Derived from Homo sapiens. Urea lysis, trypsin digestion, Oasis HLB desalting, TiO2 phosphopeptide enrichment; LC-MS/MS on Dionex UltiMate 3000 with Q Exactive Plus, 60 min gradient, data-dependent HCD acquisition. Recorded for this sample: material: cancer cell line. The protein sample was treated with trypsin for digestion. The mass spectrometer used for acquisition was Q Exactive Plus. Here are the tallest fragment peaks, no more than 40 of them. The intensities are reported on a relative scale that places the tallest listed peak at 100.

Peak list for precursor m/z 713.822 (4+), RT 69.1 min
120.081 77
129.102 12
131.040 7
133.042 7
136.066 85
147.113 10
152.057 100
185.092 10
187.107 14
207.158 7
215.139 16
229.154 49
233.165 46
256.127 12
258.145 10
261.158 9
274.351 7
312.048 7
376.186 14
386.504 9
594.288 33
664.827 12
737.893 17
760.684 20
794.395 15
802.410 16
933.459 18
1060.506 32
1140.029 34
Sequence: LFDVC(+57.02)GS(+79.97)QDFESDLDRLKEEIEK (probable, 90%)
Elemental formula: C119H187N30O47PS; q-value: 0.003; Organism: Homo sapiens; Residues whose order the peaks leave open: L1-F2, V4-Q8, D9-F10, S12-E22
Peak identities:
120.081 77 immonium F
129.102 12 y1-H2O
131.040 7 n/a
133.042 7 immonium C(cam)
136.066 85 n/a
147.113 10 y1
152.057 100 n/a
185.092 10 n/a
187.107 14 n/a
207.158 7 n/a
215.139 16 n/a
229.154 49 n/a
233.165 46 a2
256.127 12 n/a
258.145 10 y2-H2O
261.158 9 b2
274.351 7 n/a
312.048 7 n/a
376.186 14 b3
386.504 9 n/a
594.288 33 n/a
664.827 12 n/a
737.893 17 y12²⁺
760.684 20 n/a
794.395 15 n/a
802.410 16 y13²⁺
933.459 18 y15²⁺
1060.506 32 y18-H3PO4²⁺
1140.029 34 n/a